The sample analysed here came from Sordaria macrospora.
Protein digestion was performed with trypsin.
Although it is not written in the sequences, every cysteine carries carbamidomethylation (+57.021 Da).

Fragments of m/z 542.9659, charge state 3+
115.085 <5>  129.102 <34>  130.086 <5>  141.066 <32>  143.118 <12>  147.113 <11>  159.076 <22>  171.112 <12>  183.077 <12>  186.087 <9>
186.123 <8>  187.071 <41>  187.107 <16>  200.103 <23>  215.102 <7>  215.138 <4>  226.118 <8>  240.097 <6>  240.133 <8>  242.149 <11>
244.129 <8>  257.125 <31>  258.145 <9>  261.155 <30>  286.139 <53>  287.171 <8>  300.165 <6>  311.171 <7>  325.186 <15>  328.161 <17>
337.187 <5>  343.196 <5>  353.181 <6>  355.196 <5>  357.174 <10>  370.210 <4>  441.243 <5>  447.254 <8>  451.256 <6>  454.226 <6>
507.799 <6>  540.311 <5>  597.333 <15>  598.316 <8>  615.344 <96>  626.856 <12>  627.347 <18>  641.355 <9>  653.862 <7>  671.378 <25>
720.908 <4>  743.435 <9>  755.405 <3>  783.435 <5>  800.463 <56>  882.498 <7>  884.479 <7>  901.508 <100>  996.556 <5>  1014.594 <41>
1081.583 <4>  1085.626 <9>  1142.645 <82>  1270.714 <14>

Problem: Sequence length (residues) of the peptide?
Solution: Number of residues: 17.

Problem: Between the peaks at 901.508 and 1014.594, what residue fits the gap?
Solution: The separation is 113.086, consistent with leucine or isoleucine (L/I) at residue mass 113.084.

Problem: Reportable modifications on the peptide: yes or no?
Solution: No, none to report.

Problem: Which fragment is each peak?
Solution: y1 = 147.113; y2 = 261.155; y4 = 447.254; y6 = 615.344; y7 = 743.435; y8 = 800.463; y9 = 901.508; y9(2+) = 451.256; y10 = 1014.594; y10(2+) = 507.799; y11 = 1085.626; y12 = 1142.645; y13 = 1270.714; y14(2+) = 671.378; y15(2+) = 720.908; b2 = 187.071; b3 = 286.139; b4 = 357.174; y1-H2O = 129.102; y1-NH3 = 130.086; y2-NH3 = 244.129; y3-NH3 = 343.196; y6-H2O = 597.333; y6-NH3 = 598.316; y8-NH3 = 783.435; y9-NH3 = 884.479; y13-H2O(2+) = 626.856; y13-NH3(2+) = 627.347; a2 = 159.076; a3 = 258.145; int VA-CO = 143.118; int VA = 171.112; int QG = 186.087; int GK = 186.123; int SV = 187.107; int AQ = 200.103; int DV = 215.102; int IT = 215.138; int GAI = 242.149; int AQG = 257.125; int TGK = 287.171; int AQGA = 328.161; int PASV = 355.196; int QGAI = 370.210

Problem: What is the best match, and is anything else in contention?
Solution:
1. ADVAQGAITGKPASVNK	very strong

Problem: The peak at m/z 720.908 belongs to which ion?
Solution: m/z 720.908 corresponds to y15(2+), i.e. the last 15 residues (VAQGAITGKPASVNK), charge 2+.

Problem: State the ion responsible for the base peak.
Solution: Identity of m/z 901.508: y9 - the last 9 residues (TGKPASVNK), charge 1+.

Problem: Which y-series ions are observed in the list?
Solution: y1, y2, y4, y6, y7, y8, y9, y10, y11, y12, y13, y14 and y15.